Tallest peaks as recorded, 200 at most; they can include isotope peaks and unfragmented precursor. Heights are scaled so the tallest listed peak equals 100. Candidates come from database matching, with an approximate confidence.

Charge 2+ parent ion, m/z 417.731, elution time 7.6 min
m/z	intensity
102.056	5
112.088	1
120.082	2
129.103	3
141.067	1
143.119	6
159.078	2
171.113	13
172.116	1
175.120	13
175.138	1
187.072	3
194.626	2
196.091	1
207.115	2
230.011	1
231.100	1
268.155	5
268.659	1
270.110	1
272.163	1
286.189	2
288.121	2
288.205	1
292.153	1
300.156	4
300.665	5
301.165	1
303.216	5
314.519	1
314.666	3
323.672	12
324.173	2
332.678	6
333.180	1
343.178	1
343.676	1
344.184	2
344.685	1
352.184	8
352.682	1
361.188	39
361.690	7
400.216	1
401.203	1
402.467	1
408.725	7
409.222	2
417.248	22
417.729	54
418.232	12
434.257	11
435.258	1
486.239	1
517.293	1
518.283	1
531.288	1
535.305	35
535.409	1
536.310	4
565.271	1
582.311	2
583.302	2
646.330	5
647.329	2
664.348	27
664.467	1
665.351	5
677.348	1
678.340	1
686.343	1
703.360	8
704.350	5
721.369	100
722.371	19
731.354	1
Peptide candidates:
- LGETMKR 0.99
Modifications: none
Chemical formula: C34H63N11O11S
Intensity explained: 85%
Cleavages seen: 6 of 6
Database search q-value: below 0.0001
Order taken from the database: none
Fragment assignments: imm E at 102.056; imm R-NH3 at 112.088; a2 at 143.119; int. GE-CO at 159.078; b2 at 171.113; b2 iso1 at 172.116; y1 at 175.120; int. GE at 187.072; int. ET at 231.100; y4²⁺ at 268.155; y4²⁺ iso1 at 268.659; int. GET-H2O at 270.110; a3 at 272.163; y2-NH3 at 286.189; int. GET at 288.121; b3 at 300.156; y2 at 303.216; y5-H2O²⁺ at 323.672; y5-H2O²⁺ iso1 at 324.173; y5²⁺ at 332.678; y5²⁺ iso1 at 333.180; y6-H2O²⁺ at 352.184; y6-H2O²⁺ iso1 at 352.682; y6²⁺ at 361.188; y6²⁺ iso1 at 361.690; b4 at 401.203; prec-H2O²⁺ at 408.725; prec²⁺ at 417.729; prec²⁺ iso1 at 418.232; y3 at 434.257; y3 iso1 at 435.258; y4-H2O at 517.293; y4-NH3 at 518.283; y4 at 535.305; y4 iso1 at 536.310; y5 at 664.348; y5 iso1 at 665.351; y6-H2O at 703.360; y6 at 721.369; y6 iso1 at 722.371

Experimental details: Organisms in this study: Nitratidesulfovibrio vulgaris str. Hildenborough and Methanococcus maripaludis S2. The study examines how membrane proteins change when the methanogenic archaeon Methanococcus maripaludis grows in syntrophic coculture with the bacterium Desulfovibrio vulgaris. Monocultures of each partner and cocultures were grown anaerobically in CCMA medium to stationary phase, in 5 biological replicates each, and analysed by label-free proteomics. Sample conditions: material: whole cells; medium: CCMA medium, anaerobic, 37 °C; time: stationary phase. Proteolytic enzyme: trypsin. MS2 spectra: HCD, acquired on Orbitrap Exploris 480.